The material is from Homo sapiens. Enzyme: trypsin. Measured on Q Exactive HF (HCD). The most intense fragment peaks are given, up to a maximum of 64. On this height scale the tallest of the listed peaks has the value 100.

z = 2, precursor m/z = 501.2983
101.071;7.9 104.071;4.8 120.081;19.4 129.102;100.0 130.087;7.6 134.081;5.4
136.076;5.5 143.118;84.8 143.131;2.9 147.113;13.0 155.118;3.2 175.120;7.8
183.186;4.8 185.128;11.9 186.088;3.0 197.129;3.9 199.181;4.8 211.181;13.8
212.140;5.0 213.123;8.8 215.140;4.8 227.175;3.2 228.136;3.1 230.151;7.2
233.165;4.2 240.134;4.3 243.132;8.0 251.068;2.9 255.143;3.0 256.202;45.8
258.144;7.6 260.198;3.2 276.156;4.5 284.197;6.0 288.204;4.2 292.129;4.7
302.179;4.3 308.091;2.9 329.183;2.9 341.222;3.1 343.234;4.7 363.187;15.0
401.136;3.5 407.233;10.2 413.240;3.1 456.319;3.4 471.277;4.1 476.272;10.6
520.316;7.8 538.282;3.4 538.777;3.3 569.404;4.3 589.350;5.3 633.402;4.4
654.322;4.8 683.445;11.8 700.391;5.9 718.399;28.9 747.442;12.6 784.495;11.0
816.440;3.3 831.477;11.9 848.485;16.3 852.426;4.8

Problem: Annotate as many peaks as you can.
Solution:
147.113	y1
276.156	y2
363.187	y3
476.272	y4
589.350	y5
718.399	y6
831.477	y7
284.197	b2
413.240	b3
129.102	y1-H2O
130.087	y1-NH3
258.144	y2-H2O
700.391	y6-H2O
143.118	a1
256.202	a2
199.181	int IL-CO
215.140	int IE-CO
227.175	int IL
243.132	int IE

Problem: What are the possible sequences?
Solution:
* [Carbamidomethyl]-LIEILSEK 0.85

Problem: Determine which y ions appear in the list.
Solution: y1, y2, y3, y4, y5, y6 and y7.

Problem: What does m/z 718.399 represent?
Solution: m/z: 718.399 | Ion: y6 | Description: the last 6 residues (EILSEK), charge 1+